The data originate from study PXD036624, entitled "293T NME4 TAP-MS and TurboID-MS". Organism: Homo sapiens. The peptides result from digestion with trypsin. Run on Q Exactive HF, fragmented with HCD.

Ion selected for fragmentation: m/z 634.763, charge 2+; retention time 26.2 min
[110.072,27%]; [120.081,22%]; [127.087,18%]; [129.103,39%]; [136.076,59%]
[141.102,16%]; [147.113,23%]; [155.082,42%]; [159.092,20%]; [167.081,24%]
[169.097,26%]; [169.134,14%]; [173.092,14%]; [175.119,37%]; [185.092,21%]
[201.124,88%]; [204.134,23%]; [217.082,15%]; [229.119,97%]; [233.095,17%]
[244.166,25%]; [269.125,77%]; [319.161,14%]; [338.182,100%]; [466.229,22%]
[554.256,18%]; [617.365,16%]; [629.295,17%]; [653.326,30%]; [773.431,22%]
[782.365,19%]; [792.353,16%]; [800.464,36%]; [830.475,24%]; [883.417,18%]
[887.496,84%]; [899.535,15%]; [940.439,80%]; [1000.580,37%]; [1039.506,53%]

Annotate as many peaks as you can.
{"y1": 147.113, "y2": 204.134, "y3": 319.161, "y4": 466.229, "y5": 629.295, "y6": 792.353, "y1-H2O": 129.103, "a2": 233.095, "F immonium": 120.081, "Y immonium": 136.076}

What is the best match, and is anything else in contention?
1. EMSEYYFDGK	0.99
Probably mixed in: VEVGTEVTDYR, charge 2, m/z 634.31; its peaks: y1 175.119, b2 229.119, y2 338.182, y4 554.256, y5 653.326, y6 782.365, y7 883.417, y8 940.439, y9 1039.506